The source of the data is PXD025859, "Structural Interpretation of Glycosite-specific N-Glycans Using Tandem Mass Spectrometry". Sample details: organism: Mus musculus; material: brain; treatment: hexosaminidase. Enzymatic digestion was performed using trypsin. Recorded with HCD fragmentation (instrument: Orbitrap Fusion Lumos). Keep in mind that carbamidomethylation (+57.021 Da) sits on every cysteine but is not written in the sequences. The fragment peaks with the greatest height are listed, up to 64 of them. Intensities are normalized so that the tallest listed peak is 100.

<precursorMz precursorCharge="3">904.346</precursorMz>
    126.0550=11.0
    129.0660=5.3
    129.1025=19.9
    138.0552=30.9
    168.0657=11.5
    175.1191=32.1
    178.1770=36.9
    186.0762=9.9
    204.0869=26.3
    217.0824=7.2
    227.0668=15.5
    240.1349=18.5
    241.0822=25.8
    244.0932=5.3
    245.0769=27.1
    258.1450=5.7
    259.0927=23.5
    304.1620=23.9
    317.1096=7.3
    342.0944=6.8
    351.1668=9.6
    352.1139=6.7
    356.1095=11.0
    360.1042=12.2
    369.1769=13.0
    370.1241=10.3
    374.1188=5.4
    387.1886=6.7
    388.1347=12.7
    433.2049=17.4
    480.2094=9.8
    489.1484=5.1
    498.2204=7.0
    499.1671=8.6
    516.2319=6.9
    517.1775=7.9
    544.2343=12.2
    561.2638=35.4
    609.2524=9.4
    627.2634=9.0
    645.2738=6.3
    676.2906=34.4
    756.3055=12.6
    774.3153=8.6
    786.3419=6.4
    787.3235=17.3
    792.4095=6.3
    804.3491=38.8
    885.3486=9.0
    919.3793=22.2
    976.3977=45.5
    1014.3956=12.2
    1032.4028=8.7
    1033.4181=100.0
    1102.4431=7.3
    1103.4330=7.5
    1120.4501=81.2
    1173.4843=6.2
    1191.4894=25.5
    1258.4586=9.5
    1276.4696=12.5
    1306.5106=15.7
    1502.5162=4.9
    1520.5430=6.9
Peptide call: EKEEEEEEEDEDASGGDQDQEER 99%
Elemental formula: C103H155N29O57 | Calculated monoisotopic mass: 2710.0122 Da | Cleavages seen: 19 of 22 | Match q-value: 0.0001 | Organism: Mus musculus | Observed mass: 2710.016 Da | Residues the ladder does not order: E1-K2, E9-D10
Annotation: 175.1191 [y1], 217.0824 [int. ED-CO], 227.0668 [int. ED-H2O], 240.1349 [b2-H2O], 241.0822 [int. EE-H2O], 244.0932 [int. DQ], 245.0769 [int. ED], 258.1450 [b2], 259.0927 [int. EE], 304.1620 [y2], 317.1096 [int. SGGD], 342.0944 [int. DED-H2O], 356.1095 [int. EED-H2O], 360.1042 [int. DED], 369.1769 [b3-H2O], 370.1241 [int. EEE-H2O], 374.1188 [int. EED], 387.1886 [b3], 388.1347 [int. EEE], 433.2049 [y3], 489.1484 [int. EDED], 498.2204 [b4-H2O], 516.2319 [b4], 517.1775 [int. EEEE], 544.2343 [y4-NH3], 561.2638 [y4], 627.2634 [b5-H2O], 645.2738 [b5], 676.2906 [y5], 756.3055 [b6-H2O], 774.3153 [b6], 786.3419 [y6-H2O], 787.3235 [y6-NH3], 804.3491 [y6], 885.3486 [b7-H2O], 919.3793 [y7], 976.3977 [y8], 1014.3956 [b8-H2O], 1032.4028 [b8], 1033.4181 [y9], 1102.4431 [y10-H2O], 1103.4330 [y10-NH3], 1120.4501 [y10], 1173.4843 [y11-H2O], 1191.4894 [y11], 1258.4586 [b10-H2O], 1276.4696 [b10], 1306.5106 [y12], 1520.5430 [b12]